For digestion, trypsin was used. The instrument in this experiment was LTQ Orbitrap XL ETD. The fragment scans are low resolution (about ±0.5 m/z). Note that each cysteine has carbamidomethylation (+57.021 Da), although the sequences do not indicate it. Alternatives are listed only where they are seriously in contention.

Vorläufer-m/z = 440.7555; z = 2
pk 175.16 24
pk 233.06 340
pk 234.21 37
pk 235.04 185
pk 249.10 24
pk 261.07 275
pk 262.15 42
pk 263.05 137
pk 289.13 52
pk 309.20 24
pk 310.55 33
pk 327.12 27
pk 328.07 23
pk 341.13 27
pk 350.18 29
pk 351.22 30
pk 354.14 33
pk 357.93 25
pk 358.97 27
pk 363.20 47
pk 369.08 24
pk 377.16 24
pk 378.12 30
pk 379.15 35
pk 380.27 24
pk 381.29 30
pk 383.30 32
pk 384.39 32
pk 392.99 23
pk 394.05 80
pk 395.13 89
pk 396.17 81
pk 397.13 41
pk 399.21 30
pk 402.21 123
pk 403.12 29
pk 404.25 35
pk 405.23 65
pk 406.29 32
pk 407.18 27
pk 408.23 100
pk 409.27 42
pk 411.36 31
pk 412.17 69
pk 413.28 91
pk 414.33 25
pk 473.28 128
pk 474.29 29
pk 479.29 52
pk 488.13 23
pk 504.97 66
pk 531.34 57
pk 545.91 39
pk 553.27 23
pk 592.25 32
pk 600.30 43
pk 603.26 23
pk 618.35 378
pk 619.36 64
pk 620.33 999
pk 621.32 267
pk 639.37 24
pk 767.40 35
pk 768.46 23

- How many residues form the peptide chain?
  Its length is 7 residues.

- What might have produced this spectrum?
  1) LFFALNR: 99%

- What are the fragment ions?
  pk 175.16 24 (y1)
pk 233.06 340 (a2)
pk 234.21 37 (?)
pk 235.04 185 (?)
pk 249.10 24 (?)
pk 261.07 275 (b2)
pk 262.15 42 (?)
pk 263.05 137 (?)
pk 289.13 52 (y2)
pk 309.20 24 (?)
pk 310.55 33 (?)
pk 327.12 27 (?)
pk 328.07 23 (?)
pk 341.13 27 (?)
pk 350.18 29 (?)
pk 351.22 30 (?)
pk 354.14 33 (?)
pk 357.93 25 (?)
pk 358.97 27 (?)
pk 363.20 47 (?)
pk 369.08 24 (?)
pk 377.16 24 (?)
pk 378.12 30 (?)
pk 379.15 35 (?)
pk 380.27 24 (?)
pk 381.29 30 (?)
pk 383.30 32 (?)
pk 384.39 32 (?)
pk 392.99 23 (?)
pk 394.05 80 (?)
pk 395.13 89 (?)
pk 396.17 81 (?)
pk 397.13 41 (?)
pk 399.21 30 (?)
pk 402.21 123 (y3)
pk 403.12 29 (y3+i)
pk 404.25 35 (?)
pk 405.23 65 (?)
pk 406.29 32 (?)
pk 407.18 27 (?)
pk 408.23 100 (b3)
pk 409.27 42 (?)
pk 411.36 31 (?)
pk 412.17 69 (?)
pk 413.28 91 (?)
pk 414.33 25 (?)
pk 473.28 128 (y4)
pk 474.29 29 (y4+i)
pk 479.29 52 (b4)
pk 488.13 23 (?)
pk 504.97 66 (?)
pk 531.34 57 (?)
pk 545.91 39 (?)
pk 553.27 23 (?)
pk 592.25 32 (b5)
pk 600.30 43 (?)
pk 603.26 23 (y5-NH3)
pk 618.35 378 (?)
pk 619.36 64 (?)
pk 620.33 999 (y5)
pk 621.32 267 (y5+i)
pk 639.37 24 (?)
pk 767.40 35 (y6)
pk 768.46 23 (?)

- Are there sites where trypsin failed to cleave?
  None were missed.

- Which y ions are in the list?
  y1, y2, y3, y4, y5 and y6.

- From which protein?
  Translation initiation factor (TCDM_04357, V5BGW0), residues 191 to 197.

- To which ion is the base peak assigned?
  The peak at m/z 620.33 is y5: the last 5 residues (FALNR), charge 1+.